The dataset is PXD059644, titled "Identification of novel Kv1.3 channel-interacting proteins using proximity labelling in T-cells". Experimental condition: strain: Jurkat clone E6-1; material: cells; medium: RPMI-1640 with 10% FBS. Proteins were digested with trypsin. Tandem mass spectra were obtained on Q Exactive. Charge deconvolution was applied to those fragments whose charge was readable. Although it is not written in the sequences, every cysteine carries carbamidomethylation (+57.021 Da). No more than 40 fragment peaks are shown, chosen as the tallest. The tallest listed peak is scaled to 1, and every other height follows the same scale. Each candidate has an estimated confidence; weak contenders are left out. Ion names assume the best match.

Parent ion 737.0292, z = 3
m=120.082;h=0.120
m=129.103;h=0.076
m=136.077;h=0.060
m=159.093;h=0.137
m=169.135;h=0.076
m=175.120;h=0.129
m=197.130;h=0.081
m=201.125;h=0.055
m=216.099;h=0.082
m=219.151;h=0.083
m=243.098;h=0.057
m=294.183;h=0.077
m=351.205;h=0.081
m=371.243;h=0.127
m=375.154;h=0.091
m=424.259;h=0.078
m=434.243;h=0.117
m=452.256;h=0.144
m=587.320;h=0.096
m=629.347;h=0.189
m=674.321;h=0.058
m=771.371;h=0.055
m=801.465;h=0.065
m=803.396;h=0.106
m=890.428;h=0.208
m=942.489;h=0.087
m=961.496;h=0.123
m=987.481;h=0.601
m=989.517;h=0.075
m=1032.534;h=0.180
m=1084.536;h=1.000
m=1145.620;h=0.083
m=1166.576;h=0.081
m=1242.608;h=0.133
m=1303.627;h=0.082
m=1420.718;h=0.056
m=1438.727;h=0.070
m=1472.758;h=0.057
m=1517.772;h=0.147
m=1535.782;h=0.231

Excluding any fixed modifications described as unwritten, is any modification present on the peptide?
No, there is none to report.

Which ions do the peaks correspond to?
Imm-W 159.093
internal-PV-CO 169.135
y1 175.120
internal-PV 197.130
b2 201.125
internal-PPV 294.183
internal-PPVG 351.205
y3 371.243
internal-SSEA 375.154
internal-PPVGT 452.256
y5 587.320
b6 674.321
b7 771.371
y7 803.396
y8 890.428
y9 987.481
y10 1084.536
y12 1242.608
y14-H2O 1420.718
y14 1438.727
y15-H2O 1517.772
y15 1535.782

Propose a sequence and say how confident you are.
1. ISSEAWPPVGTPPSSESEPVR [99%]

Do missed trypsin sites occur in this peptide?
Zero.

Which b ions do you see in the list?
b2, b6 and b7.